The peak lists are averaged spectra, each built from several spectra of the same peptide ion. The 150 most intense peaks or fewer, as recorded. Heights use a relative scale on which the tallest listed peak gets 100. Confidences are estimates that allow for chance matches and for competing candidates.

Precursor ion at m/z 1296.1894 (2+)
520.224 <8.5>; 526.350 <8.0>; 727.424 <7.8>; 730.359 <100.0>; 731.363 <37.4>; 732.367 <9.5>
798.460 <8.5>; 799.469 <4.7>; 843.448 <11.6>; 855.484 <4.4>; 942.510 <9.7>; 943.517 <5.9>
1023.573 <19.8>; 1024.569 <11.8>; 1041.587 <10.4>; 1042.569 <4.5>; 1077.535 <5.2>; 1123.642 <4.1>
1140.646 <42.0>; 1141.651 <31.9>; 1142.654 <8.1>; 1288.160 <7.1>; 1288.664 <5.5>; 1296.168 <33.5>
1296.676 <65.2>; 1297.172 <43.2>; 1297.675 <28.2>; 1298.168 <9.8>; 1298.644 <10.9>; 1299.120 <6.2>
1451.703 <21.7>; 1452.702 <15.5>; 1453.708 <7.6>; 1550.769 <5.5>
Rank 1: SLVLLNSAGSVVPNYSFIPLSEER
Reliability: 0.90
Alternatives: none in contention
PTMs: none; Formula: C117H187N29O37; Bond coverage: 11 of 23; Residues the ladder does not order: S1-L5, N6-S7, P13-Y15, S16-F17, P19-L20, S21-R24
Assigned peaks:
520.224 → y4
730.359 → y6
843.448 → y7
1077.535 → y9
1451.703 → y12
1550.769 → y13
526.350 → b5
727.424 → b7
798.460 → b8
855.484 → b9
942.510 → b10
1041.587 → b11
1140.646 → b12
1023.573 → b11-18
1123.642 → b12-17
1296.168 → parent^2
731.363 → y6 M+1
732.367 → y6 M+2
799.469 → b8 M+1
943.517 → b10 M+1
1024.569 → b11-18 M+1
1141.651 → b12 M+1
1142.654 → b12 M+2
1296.676 → parent^2 M+1
1297.172 → parent^2 M+2
1297.675 → parent^2 M+3
1452.702 → y12 M+1
1453.708 → y12 M+2

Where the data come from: organism=Zea mays. These are CID spectra.